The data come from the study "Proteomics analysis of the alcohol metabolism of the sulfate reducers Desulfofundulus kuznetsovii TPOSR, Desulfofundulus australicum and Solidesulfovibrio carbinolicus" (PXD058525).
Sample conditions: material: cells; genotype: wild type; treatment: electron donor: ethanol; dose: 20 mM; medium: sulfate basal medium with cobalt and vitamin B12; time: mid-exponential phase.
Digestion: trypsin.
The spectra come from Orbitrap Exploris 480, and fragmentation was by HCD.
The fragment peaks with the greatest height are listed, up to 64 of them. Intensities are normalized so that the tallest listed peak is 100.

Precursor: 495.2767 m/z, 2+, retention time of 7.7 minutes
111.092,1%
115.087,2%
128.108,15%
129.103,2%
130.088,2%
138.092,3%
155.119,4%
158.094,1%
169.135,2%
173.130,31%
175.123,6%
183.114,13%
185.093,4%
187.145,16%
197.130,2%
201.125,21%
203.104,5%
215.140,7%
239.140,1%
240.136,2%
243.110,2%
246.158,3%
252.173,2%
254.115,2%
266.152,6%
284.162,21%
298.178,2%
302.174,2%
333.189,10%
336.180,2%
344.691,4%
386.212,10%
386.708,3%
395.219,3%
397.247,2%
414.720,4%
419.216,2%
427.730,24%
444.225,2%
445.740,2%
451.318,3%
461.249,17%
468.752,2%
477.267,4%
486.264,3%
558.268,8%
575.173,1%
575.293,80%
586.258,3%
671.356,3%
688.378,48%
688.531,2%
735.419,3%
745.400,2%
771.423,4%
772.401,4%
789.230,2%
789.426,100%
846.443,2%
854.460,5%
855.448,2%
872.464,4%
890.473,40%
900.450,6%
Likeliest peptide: VTTLNQSAR (confidence 0.99)
PTMs: none
Chemical formula: C40H72N14O15
Monoisotopic mass: 988.5302 Da
Matched intensity: 79%
Bond coverage: 7 of 8
From protein: Glycosyl transferase (C3Y92_04795, A0A4P6HJ42)
Ions assigned: 246.158 = y2; 333.189 = y3; 461.249 = y4; 575.293 = y5; 688.378 = y6; 344.691 = y6 2+; 789.426 = y7; 395.219 = y7 2+; 890.473 = y8; 445.740 = y8 2+; 201.125 = b2; 302.174 = b3; 158.094 = y1-NH3; 444.225 = y4-NH3; 558.268 = y5-NH3; 671.356 = y6-NH3; 336.180 = y6-NH3 2+; 772.401 = y7-NH3; 386.212 = y7-H2O 2+; 386.708 = y7-NH3 2+; 872.464 = y8-H2O; 183.114 = b2-H2O; 284.162 = b3-H2O; 397.247 = b4-H2O; 173.130 = a2; 185.093 = int. TT-H2O; 187.145 = int. TL-CO; 197.130 = int. TL-H2O; 203.104 = int. TT; 215.140 = int. TL; 243.110 = int. NQ